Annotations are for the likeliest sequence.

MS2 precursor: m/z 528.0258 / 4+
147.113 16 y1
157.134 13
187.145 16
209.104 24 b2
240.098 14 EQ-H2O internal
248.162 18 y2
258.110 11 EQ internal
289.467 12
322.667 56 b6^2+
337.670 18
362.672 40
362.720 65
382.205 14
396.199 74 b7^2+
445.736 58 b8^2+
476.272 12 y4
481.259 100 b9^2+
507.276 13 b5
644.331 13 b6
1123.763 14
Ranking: {"HAIGQHFVALSTNEQEVTK": "almost certain"}
Elemental formula: C92H145N27O30; Calculated monoisotopic mass: 2108.0651 Da; Precursor error: +4.3 ppm; Matched intensity: 68%; Bonds covered: 9 of 18; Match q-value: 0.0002; Protein match: Glucose-6-phosphate isomerase (gpi, Q5V9E9); Residues the ladder does not order: H1-A2, I3-Q5, L10-Q15, E16-V17

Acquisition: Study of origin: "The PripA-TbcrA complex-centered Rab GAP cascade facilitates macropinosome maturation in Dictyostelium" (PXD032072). The sample was prepared from Dictyostelium discoideum. Protease for the digest: trypsin. Which instrument and fragmentation? Q Exactive and HCD.